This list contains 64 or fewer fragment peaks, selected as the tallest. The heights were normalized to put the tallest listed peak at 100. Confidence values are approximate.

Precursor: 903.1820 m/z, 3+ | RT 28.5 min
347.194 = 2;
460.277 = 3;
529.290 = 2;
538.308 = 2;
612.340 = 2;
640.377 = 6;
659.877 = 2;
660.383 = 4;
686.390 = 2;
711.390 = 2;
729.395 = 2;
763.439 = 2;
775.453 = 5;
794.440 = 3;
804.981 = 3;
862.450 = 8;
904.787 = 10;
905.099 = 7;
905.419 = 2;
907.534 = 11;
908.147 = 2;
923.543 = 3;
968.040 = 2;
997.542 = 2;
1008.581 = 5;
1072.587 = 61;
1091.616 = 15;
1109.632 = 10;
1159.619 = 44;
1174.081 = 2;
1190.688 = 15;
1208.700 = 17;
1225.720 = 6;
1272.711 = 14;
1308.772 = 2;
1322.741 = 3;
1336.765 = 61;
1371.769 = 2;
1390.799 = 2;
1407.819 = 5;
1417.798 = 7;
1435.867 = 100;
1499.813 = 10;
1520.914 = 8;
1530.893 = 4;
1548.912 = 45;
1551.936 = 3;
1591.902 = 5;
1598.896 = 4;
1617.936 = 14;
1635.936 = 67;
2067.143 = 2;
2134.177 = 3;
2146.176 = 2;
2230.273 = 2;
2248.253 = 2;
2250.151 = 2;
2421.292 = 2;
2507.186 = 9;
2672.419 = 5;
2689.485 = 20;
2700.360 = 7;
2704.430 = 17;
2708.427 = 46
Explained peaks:
y3: 347.194
y4: 460.277
y8: 862.450
y10: 1072.587
y11: 1159.619
y12: 1272.711
y13: 1371.769
y13 2+: 686.390
y15: 1598.896
b6: 640.377
b9: 907.534
b10: 1008.581
b11: 1109.632
b12: 1208.700
b13: 1336.765
b15: 1548.912
b16: 1635.936
b18 2+: 923.543
b22: 2248.253
b11-H2O: 1091.616
b12-H2O: 1190.688
b13-H2O 2+: 659.877
b15-H2O: 1530.893
b16-H2O: 1617.936
a15: 1520.914
Best candidate: ILAGREPGITTVQVLSPLSDSILAEK
Conf.: secure, 99%
Other possibilities: none close
Modifications: none | Theoretical neutral mass: 2706.5167 Da | Mass error: +2.7 ppm | Share of listed intensity explained: 57% | Protein: Transmembrane protein 132B (Tmem132b, F7BAB2) | Residues: 624-649 | Protein's organism: Mus musculus

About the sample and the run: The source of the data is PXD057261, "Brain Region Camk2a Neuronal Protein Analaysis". The sample was sourced from Mus musculus. Digestion of the proteins employed trypsin. Run on timsTOF Pro.